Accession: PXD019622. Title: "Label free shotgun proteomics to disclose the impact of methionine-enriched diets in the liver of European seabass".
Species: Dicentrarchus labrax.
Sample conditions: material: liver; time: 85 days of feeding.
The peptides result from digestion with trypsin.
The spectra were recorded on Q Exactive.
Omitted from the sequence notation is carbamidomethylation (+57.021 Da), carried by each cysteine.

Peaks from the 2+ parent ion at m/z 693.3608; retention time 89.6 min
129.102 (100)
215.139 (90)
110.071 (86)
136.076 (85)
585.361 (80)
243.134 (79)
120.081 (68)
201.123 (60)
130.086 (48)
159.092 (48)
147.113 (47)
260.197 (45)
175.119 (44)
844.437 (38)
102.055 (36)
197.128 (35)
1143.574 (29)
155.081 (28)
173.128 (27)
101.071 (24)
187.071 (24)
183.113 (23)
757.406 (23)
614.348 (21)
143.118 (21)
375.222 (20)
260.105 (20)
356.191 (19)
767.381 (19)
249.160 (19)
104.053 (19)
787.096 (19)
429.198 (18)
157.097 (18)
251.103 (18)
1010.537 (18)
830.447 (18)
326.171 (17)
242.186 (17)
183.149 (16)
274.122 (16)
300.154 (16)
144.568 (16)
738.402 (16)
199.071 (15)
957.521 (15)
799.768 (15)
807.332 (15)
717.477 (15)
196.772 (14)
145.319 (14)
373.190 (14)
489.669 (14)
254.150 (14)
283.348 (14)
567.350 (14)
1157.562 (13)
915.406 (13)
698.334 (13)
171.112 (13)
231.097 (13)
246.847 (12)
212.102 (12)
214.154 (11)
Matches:
- IEGELSGDPLDLK 0.99
PTMs: none
Formula: C60H100N14O23
Calculated monoisotopic mass: 1384.7086 Da
Precursor error: -1.1 ppm
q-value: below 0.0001
Protein's organism: Dicentrarchus labrax
Residues the ladder does not order: I1-E2, G7-D8, P9-L10
What each peak is: immonium E 102.055; y1-H2O 129.102; y1-NH3 130.086; y1 147.113; a2 215.139; y2-H2O 242.186; b2 243.134; y2 260.197; b3 300.154; internal DPL 326.171; y3 375.222; b4 429.198; y5-H2O 567.350; y5 585.361; y7 757.406; y8 844.437; y9 957.521; y11 1143.574